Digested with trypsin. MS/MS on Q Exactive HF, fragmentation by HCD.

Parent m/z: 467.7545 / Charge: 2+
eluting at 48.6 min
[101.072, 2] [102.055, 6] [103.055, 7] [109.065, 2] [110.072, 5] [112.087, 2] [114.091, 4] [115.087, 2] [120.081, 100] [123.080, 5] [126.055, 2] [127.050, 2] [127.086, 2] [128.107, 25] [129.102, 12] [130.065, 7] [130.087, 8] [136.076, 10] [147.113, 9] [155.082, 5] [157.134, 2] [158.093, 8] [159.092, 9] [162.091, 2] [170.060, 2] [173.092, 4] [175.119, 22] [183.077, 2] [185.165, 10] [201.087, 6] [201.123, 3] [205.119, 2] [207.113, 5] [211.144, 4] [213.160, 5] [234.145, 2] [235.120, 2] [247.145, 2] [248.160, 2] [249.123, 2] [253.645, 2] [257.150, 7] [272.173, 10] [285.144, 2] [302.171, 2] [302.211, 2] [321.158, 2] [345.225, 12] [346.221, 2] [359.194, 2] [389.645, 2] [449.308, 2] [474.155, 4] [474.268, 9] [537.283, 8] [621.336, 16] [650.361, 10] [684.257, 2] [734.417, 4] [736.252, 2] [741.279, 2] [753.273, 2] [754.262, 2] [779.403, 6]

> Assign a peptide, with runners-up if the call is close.
1) EAIFEGIR (prob. 0.99)

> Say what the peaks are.
102.055,a1
112.087,R-NH3 immonium
120.081,F immonium
158.093,y1-NH3
173.092,a2
175.119,y1
183.077,b2-H2O
201.087,b2
345.225,y3
474.268,y4
621.336,y5
734.417,y6

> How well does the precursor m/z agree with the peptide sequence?
m/z calculated: 467.7533. Resulting error: +2.6 ppm.

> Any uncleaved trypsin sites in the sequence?
No site was missed.